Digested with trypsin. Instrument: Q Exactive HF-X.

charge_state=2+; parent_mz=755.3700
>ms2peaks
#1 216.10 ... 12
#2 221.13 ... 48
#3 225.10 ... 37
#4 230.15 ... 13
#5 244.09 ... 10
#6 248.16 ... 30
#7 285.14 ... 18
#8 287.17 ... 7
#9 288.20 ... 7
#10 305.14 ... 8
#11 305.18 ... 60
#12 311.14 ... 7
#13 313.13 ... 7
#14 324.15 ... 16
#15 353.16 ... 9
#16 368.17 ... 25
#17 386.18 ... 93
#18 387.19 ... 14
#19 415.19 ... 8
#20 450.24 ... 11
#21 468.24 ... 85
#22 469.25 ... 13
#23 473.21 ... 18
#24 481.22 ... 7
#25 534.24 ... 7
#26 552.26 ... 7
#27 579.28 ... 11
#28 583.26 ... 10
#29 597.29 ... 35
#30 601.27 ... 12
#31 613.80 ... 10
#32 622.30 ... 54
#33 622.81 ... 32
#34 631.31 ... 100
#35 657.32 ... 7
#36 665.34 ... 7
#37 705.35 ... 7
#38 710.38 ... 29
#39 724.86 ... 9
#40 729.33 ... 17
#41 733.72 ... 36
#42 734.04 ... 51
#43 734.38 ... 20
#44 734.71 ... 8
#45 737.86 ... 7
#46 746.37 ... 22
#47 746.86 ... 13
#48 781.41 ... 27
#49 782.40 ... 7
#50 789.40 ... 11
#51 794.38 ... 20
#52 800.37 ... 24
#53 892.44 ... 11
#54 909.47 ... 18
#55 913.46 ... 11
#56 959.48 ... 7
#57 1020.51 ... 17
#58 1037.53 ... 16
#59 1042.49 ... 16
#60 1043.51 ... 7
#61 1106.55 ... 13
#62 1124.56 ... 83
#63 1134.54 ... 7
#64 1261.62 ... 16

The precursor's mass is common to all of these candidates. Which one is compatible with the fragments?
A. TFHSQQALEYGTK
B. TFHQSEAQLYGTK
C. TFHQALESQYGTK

It is A, TFHSQQALEYGTK. Ion matches (b and y): 18 for A, 10 for B and 8 for C.

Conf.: high, 99%
Annotated peaks: internal SQ (216.10), a2 (221.13), internal HS (225.10), y2-H2O (230.15), y2 (248.16), y3-H2O (287.17), y3 (305.18), b3-H2O (368.17), b3 (386.18), internal SQQA (415.19), y4-H2O (450.24), y4 (468.24), b4 (473.21), y5-H2O (579.28), b5-H2O (583.26), y5 (597.29), b5 (601.27), y11-H2O^2 (622.30), y11-NH3^2 (622.81), y11^2 (631.31), y6 (710.38), b6 (729.33), parent-H2O^2 (746.37), parent-NH3^2 (746.86), y7 (781.41), b7 (800.37), y8-NH3 (892.44), y8 (909.47), b8 (913.46), y9-NH3 (1020.51), y9 (1037.53), b9 (1042.49), y10-H2O (1106.55), y10 (1124.56), y11 (1261.62)